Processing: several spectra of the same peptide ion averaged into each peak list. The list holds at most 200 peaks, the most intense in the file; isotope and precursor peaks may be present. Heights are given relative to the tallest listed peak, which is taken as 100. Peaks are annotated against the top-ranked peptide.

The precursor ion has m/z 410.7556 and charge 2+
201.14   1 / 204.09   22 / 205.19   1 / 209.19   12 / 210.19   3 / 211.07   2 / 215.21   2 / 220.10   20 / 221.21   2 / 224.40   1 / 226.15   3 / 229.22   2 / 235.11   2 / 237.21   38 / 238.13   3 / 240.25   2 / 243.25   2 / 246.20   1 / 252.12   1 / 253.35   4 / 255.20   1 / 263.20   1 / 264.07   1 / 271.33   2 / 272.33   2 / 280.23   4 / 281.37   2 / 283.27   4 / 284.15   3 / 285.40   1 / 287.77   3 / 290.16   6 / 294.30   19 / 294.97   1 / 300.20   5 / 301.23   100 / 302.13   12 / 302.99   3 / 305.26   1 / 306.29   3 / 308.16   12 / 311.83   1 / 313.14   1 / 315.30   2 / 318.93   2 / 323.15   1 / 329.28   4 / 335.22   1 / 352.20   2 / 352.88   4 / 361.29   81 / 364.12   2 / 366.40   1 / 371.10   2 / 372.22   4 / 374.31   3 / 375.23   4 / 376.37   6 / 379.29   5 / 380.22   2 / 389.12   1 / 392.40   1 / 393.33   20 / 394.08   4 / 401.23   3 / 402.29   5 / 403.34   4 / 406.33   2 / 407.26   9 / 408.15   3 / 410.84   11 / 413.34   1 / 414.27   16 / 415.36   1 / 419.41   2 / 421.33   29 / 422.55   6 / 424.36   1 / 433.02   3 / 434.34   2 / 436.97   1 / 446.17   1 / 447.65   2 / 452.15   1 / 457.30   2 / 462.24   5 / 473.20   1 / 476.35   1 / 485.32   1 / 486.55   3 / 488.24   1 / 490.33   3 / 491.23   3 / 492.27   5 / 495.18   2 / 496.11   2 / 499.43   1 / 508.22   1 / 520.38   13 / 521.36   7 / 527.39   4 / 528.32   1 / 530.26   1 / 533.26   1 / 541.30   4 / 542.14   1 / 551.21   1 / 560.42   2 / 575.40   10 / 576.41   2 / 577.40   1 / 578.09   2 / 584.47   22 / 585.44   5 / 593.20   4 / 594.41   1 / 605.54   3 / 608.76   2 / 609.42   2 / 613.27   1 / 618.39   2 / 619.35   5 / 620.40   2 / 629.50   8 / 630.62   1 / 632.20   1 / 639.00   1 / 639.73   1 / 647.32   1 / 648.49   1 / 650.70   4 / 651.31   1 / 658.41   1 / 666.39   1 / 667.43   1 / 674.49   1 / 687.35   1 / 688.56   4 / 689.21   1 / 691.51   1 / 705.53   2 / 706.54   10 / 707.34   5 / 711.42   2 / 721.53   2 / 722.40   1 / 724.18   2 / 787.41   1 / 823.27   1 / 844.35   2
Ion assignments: y2 +GK = 204.09 | y3 +P = 301.23 | y4 +L = 414.27 | y5 +L = 527.39 | y6 +G = 584.47 | y7 +H = 721.53 | y7^2 = 361.29 | b2 +VH = 237.21 | b3 +G = 294.30 | b4 +L = 407.26 | b5 +L = 520.38 | a2 = 209.19 | b4 isotope = 408.15 | y4 isotope = 415.36 | y5 isotope = 528.32 | y6 isotope = 585.44
Call: VHGLLPGK - 99%
Modifications: none
Chemical formula: C38H65N11O9
Calculated mass: 819.4967 Da
Share of listed intensity explained: 46%
Protein match: Glutathione import ATP-binding protein GsiA (gsiA, P75796)
Residues: 430-437
Order taken from the database: G7-K8

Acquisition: Sample organism: Escherichia coli. Note that fragmentation was by HCD. Low-resolution MS/MS; allow 0.5 m/z on fragment masses.